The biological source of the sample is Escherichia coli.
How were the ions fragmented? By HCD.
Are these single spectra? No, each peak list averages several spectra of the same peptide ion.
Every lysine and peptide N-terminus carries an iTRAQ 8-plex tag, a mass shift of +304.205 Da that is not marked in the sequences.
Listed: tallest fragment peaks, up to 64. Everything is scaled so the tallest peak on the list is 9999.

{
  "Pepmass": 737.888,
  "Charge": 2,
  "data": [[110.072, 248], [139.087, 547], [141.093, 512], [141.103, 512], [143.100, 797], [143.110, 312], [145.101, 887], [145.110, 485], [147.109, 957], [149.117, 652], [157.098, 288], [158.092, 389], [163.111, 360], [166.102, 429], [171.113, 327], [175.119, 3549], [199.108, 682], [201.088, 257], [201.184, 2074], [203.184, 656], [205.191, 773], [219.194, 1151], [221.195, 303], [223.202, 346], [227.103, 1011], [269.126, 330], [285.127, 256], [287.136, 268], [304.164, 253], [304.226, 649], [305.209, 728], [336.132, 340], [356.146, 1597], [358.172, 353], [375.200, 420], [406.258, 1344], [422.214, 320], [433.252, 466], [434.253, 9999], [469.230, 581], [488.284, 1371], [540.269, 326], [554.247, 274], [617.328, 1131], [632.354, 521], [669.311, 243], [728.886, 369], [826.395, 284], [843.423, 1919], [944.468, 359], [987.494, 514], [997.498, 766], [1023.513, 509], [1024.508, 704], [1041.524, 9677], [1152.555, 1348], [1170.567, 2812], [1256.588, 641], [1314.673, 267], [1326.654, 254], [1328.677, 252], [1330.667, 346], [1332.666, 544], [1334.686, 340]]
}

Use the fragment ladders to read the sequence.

Charge 2+ and m/z 737.888 put the neutral mass of the precursor at 1473.761 Da.

Beginning at water plus a proton (19.018), read the y ions from the C-terminus:
y1 175.119: +156.101 = R
y2 304.164: +129.045 = E
y3 375.200: +71.036 = A
y4 488.284: +113.084 = L/I
y5 617.328: +129.044 = E
y7 843.423: +226.095 = a gap (could be E + P, in either order)
y8 944.468: +101.045 = T
y9 1041.524: +97.056 = P
Whole peptide (MH+) minus the last y ion: 433.24 = E with the terminal +304.21

b ions, from the N-terminus, starting at a proton (1.007):
b1 434.253: +433.246 = E with the terminal +304.21
b3 632.354: +198.101 = a gap (could be P + T, in either order)
b ion 987.494: +355.140 = an unassigned stretch

Putting the steps together: EPT[226.095 Da]ELAER. This is not a full sequence. L = Leu or Ile.

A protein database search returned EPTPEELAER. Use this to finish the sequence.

PE accounts for the 226.095 gap (calc. 226.095).
The whole peptide comes to 1473.762 Da, against 1473.761 measured.

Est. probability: 0.99
Ions assigned: 158.09 -> y1-NH3; 171.11 -> internal PT-CO; 175.12 -> y1; 199.11 -> internal PT; 201.09 -> internal AE; 227.10 -> internal PE; 287.14 -> y2-NH3; 304.16 -> y2; 305.21 -> whole tag; 356.15 -> internal PEE; 358.17 -> y3-NH3; 375.20 -> y3; 406.26 -> a1; 422.21 -> y7++; 434.25 -> b1; 469.23 -> internal PEEL; 488.28 -> y4; 540.27 -> internal PEELA; 554.25 -> internal PTPEE; 617.33 -> y5; 632.35 -> b3; 669.31 -> internal PEELAE; 728.89 -> precursor-H2O++; 826.40 -> y7-NH3; 843.42 -> y7; 944.47 -> y8; 987.49 -> b6; 1023.51 -> y9-H2O; 1024.51 -> y9-NH3; 1041.52 -> y9